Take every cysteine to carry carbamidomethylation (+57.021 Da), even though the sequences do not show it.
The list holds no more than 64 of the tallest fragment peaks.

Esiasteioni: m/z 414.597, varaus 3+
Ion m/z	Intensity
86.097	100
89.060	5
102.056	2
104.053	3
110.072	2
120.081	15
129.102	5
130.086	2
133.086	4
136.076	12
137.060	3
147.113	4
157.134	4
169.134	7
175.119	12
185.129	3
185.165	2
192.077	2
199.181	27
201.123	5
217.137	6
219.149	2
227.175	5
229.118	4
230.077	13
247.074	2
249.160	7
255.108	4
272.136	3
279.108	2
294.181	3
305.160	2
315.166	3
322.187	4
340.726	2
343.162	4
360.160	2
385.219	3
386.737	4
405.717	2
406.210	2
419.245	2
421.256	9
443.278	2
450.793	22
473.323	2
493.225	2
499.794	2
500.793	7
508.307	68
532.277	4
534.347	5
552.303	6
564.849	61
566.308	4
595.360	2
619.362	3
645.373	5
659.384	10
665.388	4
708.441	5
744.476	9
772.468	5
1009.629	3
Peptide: LIN(deam)RPIIVFR [99%]
Modifications: deamidation on N3; Matched intensity: 67%; Backbone bonds with an ion: 9 of 9; Precursor neutral mass: 1240.769 Da
Identified fragments: imm. L/I 86.097, imm. F 120.081, y1+ 175.119, a2+ 199.181, int(IN(deam)-CO) 201.123, b2+ 227.175, int(IN(deam)) 229.118, int(N(deam)R) 272.136, y2-NH3+ 305.160, y2+ 322.187, int(IN(deam)R) 385.219, y3+ 421.256, y7++ 450.793, y8-NH3++ 499.794, y8++ 508.307, y9++ 564.849, b5+ 595.360, b6+ 708.441, y6+ 744.476

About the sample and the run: Taxon: Homo sapiens. Recorded for this sample: material: glioblastoma cell line cells. MS2 fragmentation method: HCD.